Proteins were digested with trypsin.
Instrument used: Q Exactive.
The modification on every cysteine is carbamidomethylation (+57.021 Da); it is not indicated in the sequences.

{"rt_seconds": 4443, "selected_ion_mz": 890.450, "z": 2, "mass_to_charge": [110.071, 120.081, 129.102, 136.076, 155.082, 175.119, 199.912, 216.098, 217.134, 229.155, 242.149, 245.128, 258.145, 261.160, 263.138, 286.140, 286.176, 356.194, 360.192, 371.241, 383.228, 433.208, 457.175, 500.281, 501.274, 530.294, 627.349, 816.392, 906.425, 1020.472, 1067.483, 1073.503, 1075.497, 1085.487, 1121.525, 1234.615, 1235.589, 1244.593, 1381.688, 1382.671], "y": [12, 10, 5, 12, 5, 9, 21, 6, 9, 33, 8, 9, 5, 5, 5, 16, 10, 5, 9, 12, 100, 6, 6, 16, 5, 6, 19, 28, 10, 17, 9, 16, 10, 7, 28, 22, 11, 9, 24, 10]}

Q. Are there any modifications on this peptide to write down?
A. No.

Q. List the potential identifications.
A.
* GDLLFLTNYQDEPVR (99%)

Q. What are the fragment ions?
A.
imm F: 120.081
imm Y: 136.076
y1: 175.119
a3: 258.145
b3: 286.140
y3: 371.241
y4: 500.281
y7: 906.425
y8: 1020.472
y9: 1121.525
y10: 1234.615
y11: 1381.688

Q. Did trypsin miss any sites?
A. None.